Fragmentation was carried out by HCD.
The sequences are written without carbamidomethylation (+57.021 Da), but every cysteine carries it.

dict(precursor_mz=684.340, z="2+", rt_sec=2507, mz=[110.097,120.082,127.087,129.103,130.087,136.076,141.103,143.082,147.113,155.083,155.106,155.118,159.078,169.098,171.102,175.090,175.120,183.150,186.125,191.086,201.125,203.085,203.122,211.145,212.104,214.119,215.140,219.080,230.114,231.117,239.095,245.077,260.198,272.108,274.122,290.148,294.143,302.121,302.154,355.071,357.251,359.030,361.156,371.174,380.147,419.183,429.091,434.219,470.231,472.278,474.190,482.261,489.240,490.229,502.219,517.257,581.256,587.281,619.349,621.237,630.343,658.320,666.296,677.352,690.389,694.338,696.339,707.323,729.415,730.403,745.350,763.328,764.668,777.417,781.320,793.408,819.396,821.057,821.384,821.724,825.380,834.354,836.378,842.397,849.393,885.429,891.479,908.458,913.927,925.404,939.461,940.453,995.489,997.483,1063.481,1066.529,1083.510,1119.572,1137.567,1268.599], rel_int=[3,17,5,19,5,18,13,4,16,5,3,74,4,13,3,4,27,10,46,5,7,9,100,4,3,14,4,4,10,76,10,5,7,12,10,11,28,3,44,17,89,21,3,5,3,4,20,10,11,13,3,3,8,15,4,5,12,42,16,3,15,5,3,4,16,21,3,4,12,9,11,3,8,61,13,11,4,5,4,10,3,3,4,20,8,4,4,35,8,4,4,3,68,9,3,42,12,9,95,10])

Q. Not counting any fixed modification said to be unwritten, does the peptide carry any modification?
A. Nope.

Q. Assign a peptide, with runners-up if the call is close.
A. VMAASMSAFDPLK
How sure: 99%
Also possible: nothing close

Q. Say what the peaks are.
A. imm(F) 120.082 | y1-H2O 129.103 | y1-NH3 130.087 | internal AA 143.082 | y1 147.113 | internal AS 159.078 | internal MA-CO 175.090 | internal PL-CO 183.150 | internal SM-CO 191.086 | internal MA 203.085 | a2 203.122 | internal PL 211.145 | internal AAS-H2O 212.104 | internal SM 219.080 | internal AAS 230.114 | b2 231.117 | y2 260.198 | internal MAA 274.122 | b3 302.154 | y3 357.251 | internal MAAS 361.156 | y4 472.278 | y9-H2O 2+ 489.240 | y5 619.349 | y6 690.389 | y7 777.417 | y8 908.458 | y9 995.489 | y10 1066.529 | y11 1137.567 | y12 1268.599

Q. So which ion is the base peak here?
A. The peak at m/z 203.122 is assigned to a2, which represents the first 2 residues (VM), charge 1+, minus CO.

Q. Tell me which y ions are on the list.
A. y1, y2, y3, y4, y5, y6, y7, y8, y9, y10, y11 and y12.

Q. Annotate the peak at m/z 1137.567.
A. Peak at m/z 1137.567, assigned y11: the last 11 residues (AASMSAFDPLK), charge 1+.

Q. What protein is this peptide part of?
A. Protein TFG (TFG, Q92734), residues 160 to 172.